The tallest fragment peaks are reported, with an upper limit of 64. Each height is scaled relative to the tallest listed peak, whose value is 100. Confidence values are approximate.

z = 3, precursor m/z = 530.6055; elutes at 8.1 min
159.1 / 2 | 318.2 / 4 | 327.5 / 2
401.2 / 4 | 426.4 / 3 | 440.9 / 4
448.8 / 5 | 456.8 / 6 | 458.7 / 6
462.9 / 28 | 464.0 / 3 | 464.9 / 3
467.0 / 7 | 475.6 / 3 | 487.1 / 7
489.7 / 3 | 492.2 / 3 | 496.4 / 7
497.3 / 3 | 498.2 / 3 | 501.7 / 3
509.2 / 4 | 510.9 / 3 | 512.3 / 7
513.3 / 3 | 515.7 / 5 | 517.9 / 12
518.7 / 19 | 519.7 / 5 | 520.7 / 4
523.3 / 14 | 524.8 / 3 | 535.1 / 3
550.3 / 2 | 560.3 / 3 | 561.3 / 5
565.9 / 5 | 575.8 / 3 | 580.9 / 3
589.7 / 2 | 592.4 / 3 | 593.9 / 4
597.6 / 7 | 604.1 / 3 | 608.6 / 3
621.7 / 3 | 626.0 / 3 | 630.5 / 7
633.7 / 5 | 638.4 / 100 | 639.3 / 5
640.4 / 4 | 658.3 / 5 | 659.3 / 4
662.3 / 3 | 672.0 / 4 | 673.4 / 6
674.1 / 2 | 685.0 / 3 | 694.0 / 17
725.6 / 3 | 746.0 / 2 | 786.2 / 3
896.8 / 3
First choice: DAQPMDKPKTTTTR (0.90)
Modifications: none; Chemical formula: C65H112N20O24S; Theoretical neutral mass: 1588.7879 Da; Explained intensity: 33%; Protein match: Uncharacterized protein YutD (C8U37_112110, A0A2T5IJ31); Protein's organism: Trichococcus patagoniensis; Neutral mass: 1588.795 Da; Order taken from the database: D1-Q3, P4-D6, K7-R14
Peak identities:
638.4 y11^2
658.3 b6
462.9 y12-H2O^3
159.1 a2

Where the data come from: The origin of the sample is Trichococcus patagoniensis. Experimental condition: strain: DSM 18806T; material: cells; treatment: growth at 30 °C; extract: French press lysate, in-gel tryptic digest; fraction: gel slice c. Peptides were generated by digestion with trypsin. Instrument and fragmentation method: LTQ Orbitrap, CID. Expect fragment mass errors of up to 0.5 m/z.